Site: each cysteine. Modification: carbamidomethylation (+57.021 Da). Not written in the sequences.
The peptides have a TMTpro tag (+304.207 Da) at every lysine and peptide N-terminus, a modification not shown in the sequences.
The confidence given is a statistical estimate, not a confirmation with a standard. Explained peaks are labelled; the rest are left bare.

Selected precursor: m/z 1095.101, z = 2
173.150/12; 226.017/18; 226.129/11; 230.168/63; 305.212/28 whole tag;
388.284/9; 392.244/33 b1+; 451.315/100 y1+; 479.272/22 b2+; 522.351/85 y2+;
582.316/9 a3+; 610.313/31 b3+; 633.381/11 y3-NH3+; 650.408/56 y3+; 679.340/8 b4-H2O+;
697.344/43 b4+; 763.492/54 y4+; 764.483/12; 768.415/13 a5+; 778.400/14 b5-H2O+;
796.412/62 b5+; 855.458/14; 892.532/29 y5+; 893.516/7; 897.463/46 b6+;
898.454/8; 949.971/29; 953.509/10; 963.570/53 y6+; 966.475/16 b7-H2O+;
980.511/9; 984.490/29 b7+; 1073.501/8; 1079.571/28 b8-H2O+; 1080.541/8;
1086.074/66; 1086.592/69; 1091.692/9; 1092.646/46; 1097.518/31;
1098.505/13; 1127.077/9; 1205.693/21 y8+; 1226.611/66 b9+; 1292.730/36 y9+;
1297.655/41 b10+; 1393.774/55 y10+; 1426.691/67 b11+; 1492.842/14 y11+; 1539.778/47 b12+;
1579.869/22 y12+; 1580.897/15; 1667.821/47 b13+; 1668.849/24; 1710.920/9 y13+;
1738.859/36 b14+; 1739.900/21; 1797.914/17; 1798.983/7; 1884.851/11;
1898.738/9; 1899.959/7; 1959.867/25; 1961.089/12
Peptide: SSMSVTSLEAELQAK
Match confidence: 90%
Runners-up: nothing close
Backbone bonds with an ion: 13 of 14 | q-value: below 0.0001 | Species: Homo sapiens | Order not shown by the fragments: L8-E9

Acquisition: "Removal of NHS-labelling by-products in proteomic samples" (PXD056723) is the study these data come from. The study covers Homo sapiens and Bos taurus. Recorded for this sample: strain: Expi293; material: cell line tryptic peptides; treatment: Tris quench. Protein digestion was performed with trypsin. Tandem mass spectra were obtained on Orbitrap Ascend by means of HCD fragmentation.